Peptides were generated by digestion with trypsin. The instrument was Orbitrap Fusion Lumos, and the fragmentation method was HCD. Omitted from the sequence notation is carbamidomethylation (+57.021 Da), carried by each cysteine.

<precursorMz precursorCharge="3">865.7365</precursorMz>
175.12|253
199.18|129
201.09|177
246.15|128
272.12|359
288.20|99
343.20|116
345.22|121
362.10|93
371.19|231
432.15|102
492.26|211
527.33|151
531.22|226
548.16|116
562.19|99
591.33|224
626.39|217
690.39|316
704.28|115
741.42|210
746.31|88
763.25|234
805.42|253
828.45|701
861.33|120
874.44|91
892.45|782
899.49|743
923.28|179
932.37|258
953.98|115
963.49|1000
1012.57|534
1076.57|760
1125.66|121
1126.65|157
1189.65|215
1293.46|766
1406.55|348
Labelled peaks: 175.12 = y1 | 201.09 = b2 | 246.15 = y2 | 272.12 = b3 | 343.20 = a4 | 345.22 = y3 | 362.10 = internal-MDD | 371.19 = b4 | 492.26 = y4 | 527.33 = y5-64 | 531.22 = b5 | 591.33 = y5 | 626.39 = y6-64 | 690.39 = y6 | 741.42 = y7-64 | 746.31 = b7 | 805.42 = y7 | 828.45 = y8-64 | 861.33 = b8 | 874.44 = y8-18 | 892.45 = y8 | 899.49 = y9-64 | 932.37 = b9 | 963.49 = y9 | 1012.57 = y10-64 | 1076.57 = y10 | 1125.66 = y11-64 | 1126.65 = y11-64+i | 1189.65 = y11 | 1293.46 = b12 | 1406.55 = b13
ID: AEAVCSQDAMDDIILASDVVM[Oxidation]VAR (99%)
Elemental formula: C106H179N29O40S3 | Calculated monoisotopic mass: 2594.2026 Da | Intensity explained: 89% | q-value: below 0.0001 | Residues the ladder does not order: A1-E2, S6-Q7, M10-D12